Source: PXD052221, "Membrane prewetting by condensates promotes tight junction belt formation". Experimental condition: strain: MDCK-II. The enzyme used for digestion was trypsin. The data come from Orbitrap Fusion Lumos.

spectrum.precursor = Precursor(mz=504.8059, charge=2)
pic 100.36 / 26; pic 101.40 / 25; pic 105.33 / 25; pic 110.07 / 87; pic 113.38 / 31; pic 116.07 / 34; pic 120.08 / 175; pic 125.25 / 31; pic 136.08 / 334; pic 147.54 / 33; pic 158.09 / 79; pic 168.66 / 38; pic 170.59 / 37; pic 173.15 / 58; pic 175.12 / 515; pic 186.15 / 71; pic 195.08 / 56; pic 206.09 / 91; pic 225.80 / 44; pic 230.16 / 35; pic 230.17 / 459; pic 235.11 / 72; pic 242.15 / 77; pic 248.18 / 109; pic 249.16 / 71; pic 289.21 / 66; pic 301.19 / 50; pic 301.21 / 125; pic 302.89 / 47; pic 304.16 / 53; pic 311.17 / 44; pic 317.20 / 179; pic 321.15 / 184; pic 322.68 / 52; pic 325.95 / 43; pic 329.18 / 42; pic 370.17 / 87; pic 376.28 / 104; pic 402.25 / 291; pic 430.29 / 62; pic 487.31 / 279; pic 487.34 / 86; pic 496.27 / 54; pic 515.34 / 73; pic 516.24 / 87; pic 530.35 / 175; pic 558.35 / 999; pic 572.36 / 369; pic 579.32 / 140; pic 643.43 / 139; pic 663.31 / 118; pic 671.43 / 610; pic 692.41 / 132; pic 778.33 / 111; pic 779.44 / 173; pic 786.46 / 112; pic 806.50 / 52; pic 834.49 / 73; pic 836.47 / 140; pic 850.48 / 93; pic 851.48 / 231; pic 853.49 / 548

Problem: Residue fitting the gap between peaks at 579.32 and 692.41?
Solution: Gap: 113.09 | Match: leucine or isoleucine (L/I) | Residue mass: 113.08

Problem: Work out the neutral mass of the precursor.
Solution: 1007.597 Da, calculated as (m/z − 1.00728) × 2.

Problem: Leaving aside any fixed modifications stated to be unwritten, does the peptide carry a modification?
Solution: Yes, this peptide has a TMT 6/10/11-plex tag on the N-terminus.

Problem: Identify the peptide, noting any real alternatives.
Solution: (tmt)-SLGALYR (0.98)

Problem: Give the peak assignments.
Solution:
- y1, 175.12
- y5, 579.32
- y6, 692.41
- b1, 317.20
- b2, 430.29
- b3, 487.31
- b4, 558.35
- b5, 671.43
- b6, 834.49
- y1-NH3, 158.09
- y2-NH3, 321.15
- a1, 289.21
- a4, 530.35
- a5, 643.43
- a6, 806.50
- internal LGA, 242.15
- imm Y, 136.08
- tag ion, 230.17

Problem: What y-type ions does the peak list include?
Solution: y1, y5 and y6.

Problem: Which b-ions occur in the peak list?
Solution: b1, b2, b3, b4, b5 and b6.